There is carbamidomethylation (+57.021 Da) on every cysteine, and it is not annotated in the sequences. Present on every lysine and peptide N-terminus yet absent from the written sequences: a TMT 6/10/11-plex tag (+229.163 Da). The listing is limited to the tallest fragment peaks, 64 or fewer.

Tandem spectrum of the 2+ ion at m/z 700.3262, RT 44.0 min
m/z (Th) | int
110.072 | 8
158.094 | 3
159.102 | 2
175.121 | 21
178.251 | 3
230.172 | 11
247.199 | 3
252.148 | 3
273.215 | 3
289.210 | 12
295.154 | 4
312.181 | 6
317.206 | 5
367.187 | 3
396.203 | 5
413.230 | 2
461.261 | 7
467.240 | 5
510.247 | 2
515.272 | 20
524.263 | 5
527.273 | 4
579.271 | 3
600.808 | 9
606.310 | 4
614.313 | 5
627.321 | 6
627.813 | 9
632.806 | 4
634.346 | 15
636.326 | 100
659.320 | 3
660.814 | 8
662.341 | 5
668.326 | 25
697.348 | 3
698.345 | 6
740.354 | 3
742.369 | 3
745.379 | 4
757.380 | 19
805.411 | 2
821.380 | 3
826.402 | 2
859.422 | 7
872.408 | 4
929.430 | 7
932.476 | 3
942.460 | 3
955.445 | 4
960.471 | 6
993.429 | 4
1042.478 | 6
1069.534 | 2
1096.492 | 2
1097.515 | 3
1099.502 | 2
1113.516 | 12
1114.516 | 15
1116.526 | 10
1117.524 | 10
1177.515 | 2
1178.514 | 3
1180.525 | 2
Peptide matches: {"SM[Oxidation]DFM[Oxidation]NTHR": "confident, 99%"}
Modifications: oxidation on M2 and oxidation on M5
Error: +11.1 ppm
Cleavages seen: 6 of 8
Stretches of unproven order: M2-D3, F4-M5
Marked peaks: prec-CH4SO^2 at 668.326 | y1 at 175.121 | b3-CH4SO at 515.272 | y6-CH4SO at 757.380 | a1 at 289.210 | cleaved tag at 230.172 | imm(H) at 110.072 | y2 at 312.181 | b1 at 317.206 | b4-CH4SO at 662.341 | y3-NH3 at 396.203 | y2-NH3 at 295.154 | y4 at 527.273 | y7-CH4SO at 872.408 | y1-NH3 at 158.094 | b3 at 579.271 | y6 at 821.380 | y3 at 413.230 | y4-NH3 at 510.247

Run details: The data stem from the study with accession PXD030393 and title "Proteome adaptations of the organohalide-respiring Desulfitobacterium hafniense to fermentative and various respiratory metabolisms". The sample under study is from Desulfitobacterium hafniense DCB-2. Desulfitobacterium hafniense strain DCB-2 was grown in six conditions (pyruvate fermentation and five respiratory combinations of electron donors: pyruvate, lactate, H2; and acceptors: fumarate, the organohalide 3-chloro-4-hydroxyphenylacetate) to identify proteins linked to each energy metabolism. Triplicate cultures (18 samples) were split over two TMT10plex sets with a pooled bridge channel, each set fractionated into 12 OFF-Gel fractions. Recorded for this sample: strain: DCB-2; material: cells; extract: OFF-Gel peptide fraction; fraction: 10. Digest: trypsin. Fragmentation was carried out by HCD, with Orbitrap Fusion Lumos as the instrument.